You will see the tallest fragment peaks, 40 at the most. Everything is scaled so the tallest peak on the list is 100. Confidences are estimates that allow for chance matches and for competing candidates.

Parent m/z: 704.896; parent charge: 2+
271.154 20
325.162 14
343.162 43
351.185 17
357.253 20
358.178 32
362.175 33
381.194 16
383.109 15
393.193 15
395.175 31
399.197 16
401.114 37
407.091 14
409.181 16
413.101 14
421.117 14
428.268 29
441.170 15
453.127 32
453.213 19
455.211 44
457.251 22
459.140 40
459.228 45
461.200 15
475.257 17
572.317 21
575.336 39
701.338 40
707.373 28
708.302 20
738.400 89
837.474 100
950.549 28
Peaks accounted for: 428.268 y4, 575.336 y5 +F, 738.400 y6 +Y, 837.474 y7 +V, 950.549 y8 +I, 358.178 b3 +PPY, 459.228 b4 +T, 572.317 b5 +I, 362.175 int. PYT, 475.257 int. PYTI
Likeliest peptide: PPYTIVYFPVRG
P(correct): 99%
Modified residues: none; Formula: C70H101N15O16; Monoisotopic mass: 1407.7551 Da; Cleavages seen: 6 of 11; Precursor neutral mass: 1407.777 Da; Stretches of unproven order: P1-Y3, P9-G12

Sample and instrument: The sample material stems from Camelus dromedarius. Seasonal peptidomics of the dromedary camel supraoptic nucleus, part of a study linking hypothalamo-neurohypophyseal system adaptation to summer dehydration. Tissue extracts from summer (n=3) and winter (n=4) animals were pooled by season, fractionated by HPLC, and peptide-containing fractions were characterized by LC-MS/MS for qualitative comparison. Recorded for this sample: run type: fraction series; material: supraoptic nucleus; setting: summer; extract: aqueous 2,5-dihydroxybenzoic acid extract, C18 HPLC fraction. No digest: the peptides were measured without adding a protease. Data were collected on impact HD.